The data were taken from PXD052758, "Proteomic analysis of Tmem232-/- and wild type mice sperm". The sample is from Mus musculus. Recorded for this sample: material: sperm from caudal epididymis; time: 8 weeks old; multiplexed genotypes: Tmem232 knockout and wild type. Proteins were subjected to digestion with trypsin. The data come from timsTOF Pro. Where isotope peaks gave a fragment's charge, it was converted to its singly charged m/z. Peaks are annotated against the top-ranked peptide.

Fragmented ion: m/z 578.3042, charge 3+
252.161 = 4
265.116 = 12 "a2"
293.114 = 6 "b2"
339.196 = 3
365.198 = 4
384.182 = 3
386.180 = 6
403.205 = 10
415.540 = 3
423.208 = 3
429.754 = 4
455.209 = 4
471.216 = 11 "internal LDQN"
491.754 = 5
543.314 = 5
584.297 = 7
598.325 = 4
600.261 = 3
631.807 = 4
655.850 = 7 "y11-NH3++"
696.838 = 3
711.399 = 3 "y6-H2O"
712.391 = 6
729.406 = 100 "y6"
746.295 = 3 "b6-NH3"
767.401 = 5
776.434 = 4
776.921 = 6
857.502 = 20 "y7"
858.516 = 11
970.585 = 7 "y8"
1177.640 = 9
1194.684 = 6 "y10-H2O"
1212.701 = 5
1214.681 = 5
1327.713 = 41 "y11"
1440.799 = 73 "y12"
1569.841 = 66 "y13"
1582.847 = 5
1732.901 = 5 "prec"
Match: YELDQNLKPTKPMR
Reliability: very strong
Molecular formula: C76H125N21O23S; Mass error: -4.0 ppm; Explained intensity: 74%; Bonds covered: 6 of 13; From protein: Phosphoglycerate mutase 2 (Pgam2, O70250); Protein positions: 218-231; Taxon: Mus musculus; Neutral mass: 1731.891 Da; Stretches of unproven order: D4-N6, P9-R14